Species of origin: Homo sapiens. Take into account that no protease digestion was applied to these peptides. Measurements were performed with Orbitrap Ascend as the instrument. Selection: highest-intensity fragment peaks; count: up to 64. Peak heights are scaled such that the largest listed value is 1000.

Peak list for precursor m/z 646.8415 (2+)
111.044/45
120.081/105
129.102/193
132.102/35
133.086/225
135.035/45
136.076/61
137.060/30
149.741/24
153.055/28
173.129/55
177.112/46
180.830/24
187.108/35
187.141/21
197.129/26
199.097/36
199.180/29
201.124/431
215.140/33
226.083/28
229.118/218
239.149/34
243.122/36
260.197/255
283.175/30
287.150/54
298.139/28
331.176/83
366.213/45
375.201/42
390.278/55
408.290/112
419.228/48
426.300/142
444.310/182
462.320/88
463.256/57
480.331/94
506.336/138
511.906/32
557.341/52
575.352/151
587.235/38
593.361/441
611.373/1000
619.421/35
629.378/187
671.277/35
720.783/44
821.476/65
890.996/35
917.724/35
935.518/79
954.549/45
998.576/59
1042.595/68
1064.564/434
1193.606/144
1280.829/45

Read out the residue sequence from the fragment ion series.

In neutral form, the 2+ precursor at m/z 646.8415 has a mass of 1291.668 Da.

y-ion series, C-terminus onward, starting at 19.018 (water plus a proton):
y1 132.102: +113.084 = L/I
y2 260.197: +128.095 = K
y4 506.336: +246.139 = perhaps F + V (order unknown)
y5 619.421: +113.085 = L/I
y7 821.476: +202.055 = perhaps D + S (order unknown)
y8 935.518: +114.042 = N
y9 1064.564: +129.046 = E
y10 1193.606: +129.042 = E
Whole peptide (MH+) minus the last y ion: 99.07 = V

Start at 1.007 (a proton) and follow the b series from the N-terminus:
b2 229.118: +228.111 = perhaps D + L/I, or E + V, or M + P (order unknown)
b? 587.235: +358.117 = a stretch of undetermined residues

The complement of y 821.476 lies 115.03 from b 587.235: D
The complement of y 619.421 lies 87.03 from b 587.235: S

Result: VEENDSL(246.139 Da)KL, incomplete where a mass is shown. Any L could be I.

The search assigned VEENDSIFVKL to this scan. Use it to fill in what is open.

FV weighs 246.137, for the gap of 246.139.
Its calculated mass is 1291.666 Da, and the precursor gives 1291.668.

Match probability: 0.99
Assigned peaks:
120.081: immonium F
132.102: y_1
201.124: a_2
229.118: b_2
260.197: y_2
506.336: y_4
587.235: b_5
619.421: y_5
821.476: y_7
935.518: y_8
1064.564: y_9
1193.606: y_10